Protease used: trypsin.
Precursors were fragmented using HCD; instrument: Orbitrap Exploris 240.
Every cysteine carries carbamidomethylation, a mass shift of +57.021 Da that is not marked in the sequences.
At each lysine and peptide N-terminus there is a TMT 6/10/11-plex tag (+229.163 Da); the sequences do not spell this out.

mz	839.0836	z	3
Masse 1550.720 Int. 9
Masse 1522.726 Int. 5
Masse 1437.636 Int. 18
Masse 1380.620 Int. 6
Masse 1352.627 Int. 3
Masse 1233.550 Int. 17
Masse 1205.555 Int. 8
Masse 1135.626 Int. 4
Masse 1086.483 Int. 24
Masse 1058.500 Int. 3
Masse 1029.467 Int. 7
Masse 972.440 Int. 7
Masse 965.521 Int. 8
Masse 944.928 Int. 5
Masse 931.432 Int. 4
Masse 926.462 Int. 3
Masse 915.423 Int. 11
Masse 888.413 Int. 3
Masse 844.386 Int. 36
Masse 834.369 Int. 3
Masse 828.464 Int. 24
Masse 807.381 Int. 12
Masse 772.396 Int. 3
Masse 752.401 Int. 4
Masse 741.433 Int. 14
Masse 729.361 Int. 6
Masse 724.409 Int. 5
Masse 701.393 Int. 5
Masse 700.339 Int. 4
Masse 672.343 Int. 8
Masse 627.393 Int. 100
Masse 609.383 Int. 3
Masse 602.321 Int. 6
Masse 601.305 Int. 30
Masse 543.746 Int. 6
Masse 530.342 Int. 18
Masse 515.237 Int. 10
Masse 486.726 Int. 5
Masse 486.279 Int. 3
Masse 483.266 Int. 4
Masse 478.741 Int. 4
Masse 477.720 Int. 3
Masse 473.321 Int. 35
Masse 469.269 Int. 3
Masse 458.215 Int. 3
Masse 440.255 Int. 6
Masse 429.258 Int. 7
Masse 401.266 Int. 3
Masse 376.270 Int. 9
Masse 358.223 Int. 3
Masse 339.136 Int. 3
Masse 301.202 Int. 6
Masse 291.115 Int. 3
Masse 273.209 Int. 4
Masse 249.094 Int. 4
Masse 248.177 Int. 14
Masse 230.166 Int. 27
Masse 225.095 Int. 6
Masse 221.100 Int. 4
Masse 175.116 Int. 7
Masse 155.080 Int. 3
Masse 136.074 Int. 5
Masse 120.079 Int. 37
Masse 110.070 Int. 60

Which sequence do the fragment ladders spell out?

A neutral mass of 2514.229 Da follows from the precursor at m/z 839.0836 with charge 3+.

y ions read from the C-terminal end; the starting point is water plus a proton (19.018):
y1 376.270: +357.252 = K(+229.16)
y2 473.321: +97.051 = P
y3 530.342: +57.021 = G
y4 627.393: +97.051 = P
y5 741.433: +114.040 = N
y6 828.464: +87.031 = S
y7 965.521: +137.057 = H
y9 1135.626: +170.105 = a gap, perhaps A + V, or G + L/I
From the last y ion to the intact peptide (MH+): 1379.61 = a gap, left open

The b ions, taken from the N-terminus, build up from a proton (1.007):
b1 301.202: +300.195 = A with the terminal +229.16
b2 358.223: +57.021 = G
b3 429.258: +71.035 = A
b4 486.279: +57.021 = G
b5 601.305: +115.026 = D
b6 672.343: +71.038 = A
b7 729.361: +57.018 = G
b8 844.386: +115.025 = D
b9 915.423: +71.037 = A
b10 972.440: +57.017 = G
b11 1029.467: +57.027 = G
b12 1086.483: +57.016 = G
b13 1233.550: +147.067 = F
b14 1380.620: +147.070 = F
b15 1437.636: +57.016 = G
b16 1550.720: +113.084 = L/I

Assigned peptide AGAGDAGDAGGGFFGLHSNPGPK, theoretical mass 2514.266 Da. The ladders do not distinguish L from I.

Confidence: 99%
Ion assignments:
110.070: imm. H
120.079: imm. F
155.080: int PG
225.095: int HS
230.166: tag ion
273.209: a1
301.202: b1
339.136: int HSN
358.223: b2
376.270: y1
401.266: a3
429.258: b3
473.321: y2
483.266: y7²⁺
486.279: b4
530.342: y3
601.305: b5
609.383: y4-H2O
627.393: y4
672.343: b6
724.409: y5-NH3
729.361: b7
741.433: y5
772.396: y13²⁺
828.464: y6
844.386: b8
915.423: b9
944.928: b19²⁺
965.521: y7
972.440: b10
1029.467: b11
1086.483: b12
1135.626: y9
1205.555: a13
1233.550: b13
1352.627: a14
1380.620: b14
1437.636: b15
1522.726: a16
1550.720: b16